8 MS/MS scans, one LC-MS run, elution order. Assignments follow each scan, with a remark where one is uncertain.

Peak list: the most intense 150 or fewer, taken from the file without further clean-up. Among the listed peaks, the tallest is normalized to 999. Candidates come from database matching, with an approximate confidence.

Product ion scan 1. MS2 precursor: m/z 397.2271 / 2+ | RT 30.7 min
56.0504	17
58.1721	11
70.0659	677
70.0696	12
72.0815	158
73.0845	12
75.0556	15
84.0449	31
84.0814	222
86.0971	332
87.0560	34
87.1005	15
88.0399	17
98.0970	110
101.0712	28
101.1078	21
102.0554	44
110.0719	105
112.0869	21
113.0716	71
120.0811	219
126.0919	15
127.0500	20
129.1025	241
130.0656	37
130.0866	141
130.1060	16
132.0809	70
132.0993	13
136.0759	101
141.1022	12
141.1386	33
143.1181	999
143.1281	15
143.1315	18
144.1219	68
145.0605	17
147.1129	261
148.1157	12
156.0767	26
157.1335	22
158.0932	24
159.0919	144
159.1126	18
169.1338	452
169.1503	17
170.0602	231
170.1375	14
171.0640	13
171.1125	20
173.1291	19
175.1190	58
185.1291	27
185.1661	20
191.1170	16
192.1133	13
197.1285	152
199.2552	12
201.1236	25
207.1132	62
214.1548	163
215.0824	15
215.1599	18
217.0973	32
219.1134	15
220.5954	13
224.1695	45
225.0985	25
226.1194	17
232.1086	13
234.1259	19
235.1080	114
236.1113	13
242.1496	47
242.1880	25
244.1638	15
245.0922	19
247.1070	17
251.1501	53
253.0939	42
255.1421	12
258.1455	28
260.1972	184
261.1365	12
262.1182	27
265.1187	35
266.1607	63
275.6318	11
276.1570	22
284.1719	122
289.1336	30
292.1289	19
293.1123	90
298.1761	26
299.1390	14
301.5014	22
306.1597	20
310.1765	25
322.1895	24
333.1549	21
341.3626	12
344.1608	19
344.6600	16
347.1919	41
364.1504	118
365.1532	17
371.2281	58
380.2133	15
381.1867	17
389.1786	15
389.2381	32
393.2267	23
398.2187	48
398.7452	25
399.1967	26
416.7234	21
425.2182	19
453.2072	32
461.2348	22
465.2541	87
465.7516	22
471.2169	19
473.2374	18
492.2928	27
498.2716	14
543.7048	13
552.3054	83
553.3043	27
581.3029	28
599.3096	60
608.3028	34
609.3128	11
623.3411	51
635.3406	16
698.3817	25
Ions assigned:
147.1129: y(1) +K
276.1570: y(2) +E
389.2381: y(3) +L
552.3054: y(4) +Y
185.1291: b(2) +LA
242.1496: b(3) +G
129.1025: y(1)-H2O
130.0866: y(1)-NH3
258.1455: y(2)-H2O
371.2281: y(3)-H2O
157.1335: a(2)
214.1548: a(3)
84.0449: imm. E-H2O
84.0814: imm. K-NH3
86.0971: imm. L/I
101.1078: imm. K
102.0554: imm. E
136.0759: imm. Y
87.1005: imm. L/I iso1
130.1060: y(1)-H2O iso1
148.1157: y(1) iso1
215.1599: a(3) iso1
553.3043: y(4) iso1
Call: LAGYLEK
Confidence in the match: possible, 50%
Close rivals: something else, possible, 50%

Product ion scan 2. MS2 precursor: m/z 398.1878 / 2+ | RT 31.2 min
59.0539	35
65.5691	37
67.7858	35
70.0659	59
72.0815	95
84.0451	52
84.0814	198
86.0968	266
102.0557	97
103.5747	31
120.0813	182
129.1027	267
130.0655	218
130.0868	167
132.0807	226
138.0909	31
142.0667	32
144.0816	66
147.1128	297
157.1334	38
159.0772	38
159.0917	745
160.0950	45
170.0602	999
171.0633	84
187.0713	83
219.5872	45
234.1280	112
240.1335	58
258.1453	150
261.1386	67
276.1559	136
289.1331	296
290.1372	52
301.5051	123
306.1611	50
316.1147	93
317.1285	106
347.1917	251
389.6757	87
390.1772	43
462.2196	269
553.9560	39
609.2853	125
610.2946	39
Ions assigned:
147.1128: y(1) +K
129.1027: y(1)-H2O
130.0868: y(1)-NH3
389.6757: parent-NH3(2+)
84.0451: imm. Q-NH3
84.0814: imm. K-NH3
390.1772: parent-NH3(2+) iso1
Call: TNGTQM[Oxidation]K
Confidence in the match: unlikely, 25%
Close rivals: something else, likely, 75%

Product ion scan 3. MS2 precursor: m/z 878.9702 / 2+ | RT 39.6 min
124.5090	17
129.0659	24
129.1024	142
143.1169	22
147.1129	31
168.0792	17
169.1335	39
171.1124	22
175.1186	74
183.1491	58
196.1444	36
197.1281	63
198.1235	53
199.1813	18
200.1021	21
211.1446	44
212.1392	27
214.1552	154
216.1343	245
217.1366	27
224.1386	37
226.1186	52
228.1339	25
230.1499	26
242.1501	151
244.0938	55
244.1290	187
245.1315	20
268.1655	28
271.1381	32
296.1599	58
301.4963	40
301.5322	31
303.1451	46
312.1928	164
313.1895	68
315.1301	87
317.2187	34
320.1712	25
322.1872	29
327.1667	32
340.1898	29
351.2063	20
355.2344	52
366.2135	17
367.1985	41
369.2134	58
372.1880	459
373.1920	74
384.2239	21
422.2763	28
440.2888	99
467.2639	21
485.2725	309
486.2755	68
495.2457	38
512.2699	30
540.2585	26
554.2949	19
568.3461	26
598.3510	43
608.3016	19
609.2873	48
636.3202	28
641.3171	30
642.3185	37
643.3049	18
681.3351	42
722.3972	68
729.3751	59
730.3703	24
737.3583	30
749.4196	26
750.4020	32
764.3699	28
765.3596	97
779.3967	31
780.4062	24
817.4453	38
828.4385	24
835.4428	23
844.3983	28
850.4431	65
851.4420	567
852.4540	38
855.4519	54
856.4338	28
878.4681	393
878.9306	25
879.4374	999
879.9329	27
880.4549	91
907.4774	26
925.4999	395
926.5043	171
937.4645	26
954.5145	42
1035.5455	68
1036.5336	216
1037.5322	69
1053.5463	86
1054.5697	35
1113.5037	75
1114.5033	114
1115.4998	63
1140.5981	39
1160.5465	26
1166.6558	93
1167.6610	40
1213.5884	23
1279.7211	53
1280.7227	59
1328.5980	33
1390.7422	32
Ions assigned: -
Call: unknown

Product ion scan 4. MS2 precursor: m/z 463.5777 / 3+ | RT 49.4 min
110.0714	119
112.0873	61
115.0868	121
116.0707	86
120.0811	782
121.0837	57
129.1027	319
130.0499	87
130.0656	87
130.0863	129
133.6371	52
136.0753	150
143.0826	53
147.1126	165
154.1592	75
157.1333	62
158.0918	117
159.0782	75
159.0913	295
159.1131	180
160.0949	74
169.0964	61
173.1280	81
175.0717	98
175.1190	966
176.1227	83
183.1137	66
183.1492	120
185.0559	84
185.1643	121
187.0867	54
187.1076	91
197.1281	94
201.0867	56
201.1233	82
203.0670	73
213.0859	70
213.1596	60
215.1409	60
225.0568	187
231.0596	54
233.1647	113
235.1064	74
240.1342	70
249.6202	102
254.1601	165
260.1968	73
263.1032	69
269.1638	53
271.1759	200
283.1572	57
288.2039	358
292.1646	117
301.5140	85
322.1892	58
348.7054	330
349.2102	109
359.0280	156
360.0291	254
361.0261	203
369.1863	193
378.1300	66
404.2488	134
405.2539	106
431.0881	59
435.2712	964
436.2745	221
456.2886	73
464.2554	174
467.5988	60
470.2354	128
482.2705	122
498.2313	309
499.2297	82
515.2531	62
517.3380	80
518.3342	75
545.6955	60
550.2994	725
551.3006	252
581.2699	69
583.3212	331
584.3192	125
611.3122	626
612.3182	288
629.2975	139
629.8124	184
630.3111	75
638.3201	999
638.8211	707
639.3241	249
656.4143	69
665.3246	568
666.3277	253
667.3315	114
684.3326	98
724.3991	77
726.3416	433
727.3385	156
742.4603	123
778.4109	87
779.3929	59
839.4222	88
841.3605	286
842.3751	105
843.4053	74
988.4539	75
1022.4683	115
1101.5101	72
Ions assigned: -
Call: no reliable match

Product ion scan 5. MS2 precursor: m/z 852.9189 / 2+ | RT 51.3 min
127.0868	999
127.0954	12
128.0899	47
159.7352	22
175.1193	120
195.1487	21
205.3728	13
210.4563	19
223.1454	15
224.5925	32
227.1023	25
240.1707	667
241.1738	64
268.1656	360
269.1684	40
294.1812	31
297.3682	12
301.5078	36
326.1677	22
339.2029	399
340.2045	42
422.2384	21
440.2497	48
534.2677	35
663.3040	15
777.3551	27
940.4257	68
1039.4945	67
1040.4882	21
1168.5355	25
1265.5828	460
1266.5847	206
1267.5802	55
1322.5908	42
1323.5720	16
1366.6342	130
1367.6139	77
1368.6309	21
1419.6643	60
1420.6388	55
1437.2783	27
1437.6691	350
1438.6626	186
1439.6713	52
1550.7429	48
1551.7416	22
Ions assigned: -
Call: unidentified

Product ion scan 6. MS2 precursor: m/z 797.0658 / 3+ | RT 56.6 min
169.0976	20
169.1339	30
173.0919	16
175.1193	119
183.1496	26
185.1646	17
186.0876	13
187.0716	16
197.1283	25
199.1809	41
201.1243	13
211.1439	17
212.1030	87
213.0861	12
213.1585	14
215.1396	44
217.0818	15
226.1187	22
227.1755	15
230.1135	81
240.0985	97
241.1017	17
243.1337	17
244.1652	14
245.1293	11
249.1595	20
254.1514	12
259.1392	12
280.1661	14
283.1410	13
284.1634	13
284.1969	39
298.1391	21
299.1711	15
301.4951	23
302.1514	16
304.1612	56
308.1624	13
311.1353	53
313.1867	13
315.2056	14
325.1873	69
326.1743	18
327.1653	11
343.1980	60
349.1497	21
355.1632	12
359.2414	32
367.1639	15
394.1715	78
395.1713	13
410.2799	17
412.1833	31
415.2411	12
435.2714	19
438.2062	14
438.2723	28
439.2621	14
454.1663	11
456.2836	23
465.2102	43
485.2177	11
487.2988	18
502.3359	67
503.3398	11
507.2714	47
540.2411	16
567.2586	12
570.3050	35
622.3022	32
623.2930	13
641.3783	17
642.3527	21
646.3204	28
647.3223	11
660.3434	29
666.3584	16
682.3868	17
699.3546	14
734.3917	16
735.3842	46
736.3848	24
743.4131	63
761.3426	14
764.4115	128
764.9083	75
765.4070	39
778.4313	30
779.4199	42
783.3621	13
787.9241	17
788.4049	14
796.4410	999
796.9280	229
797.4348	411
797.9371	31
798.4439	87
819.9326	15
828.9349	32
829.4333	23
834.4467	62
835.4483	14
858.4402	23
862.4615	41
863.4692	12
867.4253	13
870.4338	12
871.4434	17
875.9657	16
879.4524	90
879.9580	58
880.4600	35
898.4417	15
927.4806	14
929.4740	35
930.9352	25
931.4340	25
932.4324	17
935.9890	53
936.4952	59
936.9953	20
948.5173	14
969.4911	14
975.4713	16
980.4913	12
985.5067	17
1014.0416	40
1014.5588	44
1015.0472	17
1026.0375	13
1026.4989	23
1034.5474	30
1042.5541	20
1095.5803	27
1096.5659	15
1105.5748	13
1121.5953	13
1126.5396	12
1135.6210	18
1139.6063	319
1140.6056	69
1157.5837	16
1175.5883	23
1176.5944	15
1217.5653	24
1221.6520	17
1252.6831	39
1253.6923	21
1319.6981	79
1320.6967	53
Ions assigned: -
Call: not identified
Several fragments fit a peptide of similar m/z: QTLLPLADTPADLAR, charge 2, m/z 797.95; its peaks: y(1) 175.1193, b(2) 230.1135, b(3) 343.1980, y(3) 359.2414, b(4) 456.2836, y(6) 642.3527, y(9) 929.4740, y(10) 1042.5541, y(11) 1139.6063, y(12) 1252.6831

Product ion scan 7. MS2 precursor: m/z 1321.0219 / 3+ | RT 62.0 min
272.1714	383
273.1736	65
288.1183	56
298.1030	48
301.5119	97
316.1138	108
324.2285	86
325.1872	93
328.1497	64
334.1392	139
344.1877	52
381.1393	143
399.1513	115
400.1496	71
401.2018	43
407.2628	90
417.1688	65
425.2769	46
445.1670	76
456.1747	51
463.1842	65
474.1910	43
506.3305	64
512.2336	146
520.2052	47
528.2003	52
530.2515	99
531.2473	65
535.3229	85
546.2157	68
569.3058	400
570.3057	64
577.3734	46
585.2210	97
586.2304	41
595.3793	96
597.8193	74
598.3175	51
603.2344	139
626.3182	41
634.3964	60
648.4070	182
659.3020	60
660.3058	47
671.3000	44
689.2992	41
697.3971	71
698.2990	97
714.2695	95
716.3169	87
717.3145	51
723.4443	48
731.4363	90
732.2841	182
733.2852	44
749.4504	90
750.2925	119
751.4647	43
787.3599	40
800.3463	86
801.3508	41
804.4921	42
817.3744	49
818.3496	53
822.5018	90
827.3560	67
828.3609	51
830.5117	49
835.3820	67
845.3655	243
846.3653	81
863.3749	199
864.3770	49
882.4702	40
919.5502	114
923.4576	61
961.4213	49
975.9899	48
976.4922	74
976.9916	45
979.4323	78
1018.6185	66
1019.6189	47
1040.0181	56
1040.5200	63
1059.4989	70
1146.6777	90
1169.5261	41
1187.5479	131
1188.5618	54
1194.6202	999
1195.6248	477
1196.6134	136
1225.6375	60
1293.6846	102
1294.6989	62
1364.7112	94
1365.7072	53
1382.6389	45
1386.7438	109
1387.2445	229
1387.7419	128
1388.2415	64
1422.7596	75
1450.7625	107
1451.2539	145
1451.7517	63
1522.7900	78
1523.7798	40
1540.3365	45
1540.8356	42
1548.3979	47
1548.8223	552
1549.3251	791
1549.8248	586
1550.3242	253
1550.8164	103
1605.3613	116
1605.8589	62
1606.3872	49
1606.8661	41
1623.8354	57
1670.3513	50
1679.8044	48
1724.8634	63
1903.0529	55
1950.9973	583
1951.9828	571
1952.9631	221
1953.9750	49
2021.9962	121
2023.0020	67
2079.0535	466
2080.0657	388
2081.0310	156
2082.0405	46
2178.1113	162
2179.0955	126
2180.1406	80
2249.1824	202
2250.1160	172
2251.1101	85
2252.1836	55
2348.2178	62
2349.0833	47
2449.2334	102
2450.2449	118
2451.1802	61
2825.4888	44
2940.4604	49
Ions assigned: -
Call: no reliable match

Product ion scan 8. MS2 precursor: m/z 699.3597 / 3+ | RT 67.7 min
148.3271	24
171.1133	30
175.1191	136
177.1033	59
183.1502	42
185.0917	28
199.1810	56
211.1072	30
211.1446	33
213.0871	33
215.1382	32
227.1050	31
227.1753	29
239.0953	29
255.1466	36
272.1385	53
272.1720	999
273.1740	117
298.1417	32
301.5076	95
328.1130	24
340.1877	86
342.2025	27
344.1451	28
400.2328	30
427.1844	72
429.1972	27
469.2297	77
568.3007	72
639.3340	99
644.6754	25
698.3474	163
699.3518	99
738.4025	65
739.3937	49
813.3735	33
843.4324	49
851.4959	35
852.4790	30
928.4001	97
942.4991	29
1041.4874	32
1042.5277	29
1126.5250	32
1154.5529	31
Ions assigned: -
Call: unassigned

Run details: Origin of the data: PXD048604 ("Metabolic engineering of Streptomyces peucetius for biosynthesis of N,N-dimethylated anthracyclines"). Organism of origin: Streptomyces peucetius subsp. caesius. Protease: trypsin. Fragmentation: HCD; instrument: Q Exactive HF.